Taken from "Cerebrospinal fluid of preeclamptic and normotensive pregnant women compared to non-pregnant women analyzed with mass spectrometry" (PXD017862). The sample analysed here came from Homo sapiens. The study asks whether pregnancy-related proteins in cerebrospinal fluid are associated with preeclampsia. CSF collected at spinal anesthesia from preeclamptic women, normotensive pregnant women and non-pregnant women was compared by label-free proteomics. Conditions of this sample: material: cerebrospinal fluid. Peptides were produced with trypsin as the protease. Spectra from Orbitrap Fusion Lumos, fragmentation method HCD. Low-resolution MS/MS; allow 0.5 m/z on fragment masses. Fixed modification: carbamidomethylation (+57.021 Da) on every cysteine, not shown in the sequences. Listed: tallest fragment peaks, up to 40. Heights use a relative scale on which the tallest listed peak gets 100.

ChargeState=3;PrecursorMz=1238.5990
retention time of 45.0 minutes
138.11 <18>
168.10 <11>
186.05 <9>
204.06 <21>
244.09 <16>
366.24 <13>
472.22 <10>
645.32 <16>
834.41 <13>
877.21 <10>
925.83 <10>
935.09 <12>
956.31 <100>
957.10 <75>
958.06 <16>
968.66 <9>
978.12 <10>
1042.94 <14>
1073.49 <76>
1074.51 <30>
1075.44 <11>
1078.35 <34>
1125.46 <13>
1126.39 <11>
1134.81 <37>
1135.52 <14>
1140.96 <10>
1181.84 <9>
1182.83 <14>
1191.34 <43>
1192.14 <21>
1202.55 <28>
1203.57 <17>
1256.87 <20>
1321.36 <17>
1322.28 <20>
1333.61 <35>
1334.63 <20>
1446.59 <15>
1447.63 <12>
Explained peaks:
244.09,a3
472.22,b5
645.32,y6
834.41,b15^2
978.12,b18^2
1042.94,b19^2 or b29^3
1073.49,y10
1074.51,y10 isotope
1078.35,b20^2
1134.81,b21^2
1191.34,b22^2
1202.55,y11
1203.57,y11 isotope
1256.87,b23^2
1321.36,b24^2
1333.61,y12
1334.63,y12 isotope
1446.59,y13
1447.63,y13 isotope
ID: TGLEAISNHKETEEKTVSEALLMEPTDDGNTTPR (good, 90%)
Elemental formula: C154H253N43O61S; Theoretical neutral mass: 3712.7738 Da; Explained intensity: 52%; Protein: SPARC-like protein 1 (SPARCL1, Q14515); Neutral mass: 3712.775 Da